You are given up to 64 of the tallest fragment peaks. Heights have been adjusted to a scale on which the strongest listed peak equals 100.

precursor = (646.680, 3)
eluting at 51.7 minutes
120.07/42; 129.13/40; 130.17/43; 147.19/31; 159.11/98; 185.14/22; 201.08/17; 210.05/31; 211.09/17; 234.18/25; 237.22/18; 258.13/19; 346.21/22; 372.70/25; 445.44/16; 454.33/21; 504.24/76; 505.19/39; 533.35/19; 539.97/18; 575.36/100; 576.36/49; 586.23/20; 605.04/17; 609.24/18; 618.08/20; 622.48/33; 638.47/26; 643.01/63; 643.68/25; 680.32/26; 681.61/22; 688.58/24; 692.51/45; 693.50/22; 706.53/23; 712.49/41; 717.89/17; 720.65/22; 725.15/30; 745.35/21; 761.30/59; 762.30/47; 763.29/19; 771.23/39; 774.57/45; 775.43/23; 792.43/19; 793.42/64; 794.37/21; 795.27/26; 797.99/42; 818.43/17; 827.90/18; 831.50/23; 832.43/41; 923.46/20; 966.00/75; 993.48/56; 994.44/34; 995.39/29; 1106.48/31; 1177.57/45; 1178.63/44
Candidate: LAVTTHGLPCLAWASAQAK - 0.99
Elemental formula: C87H140N24O24S
Theoretical neutral mass: 1937.0193 Da
Share of listed intensity explained: 41%
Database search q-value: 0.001
Stretches of unproven order: T4-G7, P9-C10, S15-A16, Q17-A18
Fragment assignments: 129.13 y1-H2O; 147.19 y1; 159.11 imm W; 185.14 b2; 201.08 y2-NH3; 346.21 y3; 504.24 y5; 575.36 y6; 576.36 y6+i; 609.24 y18³⁺; 680.32 b7; 717.89 b14²⁺ or y14-H2O²⁺; 761.30 y7 or b15²⁺; 793.42 b8; 794.37 b8+i; 827.90 y16²⁺; 832.43 y8; 993.48 b10; 994.44 b10+i; 1106.48 b11; 1177.57 b12

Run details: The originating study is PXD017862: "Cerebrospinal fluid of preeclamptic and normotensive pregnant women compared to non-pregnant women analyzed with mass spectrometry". The sample is from Homo sapiens. Recorded for this sample: material: cerebrospinal fluid. Enzymatic digestion was performed using trypsin. Tandem mass spectra were obtained on Orbitrap Fusion Lumos by means of HCD fragmentation. Fragments were measured at unit resolution, so match them within 0.5 m/z.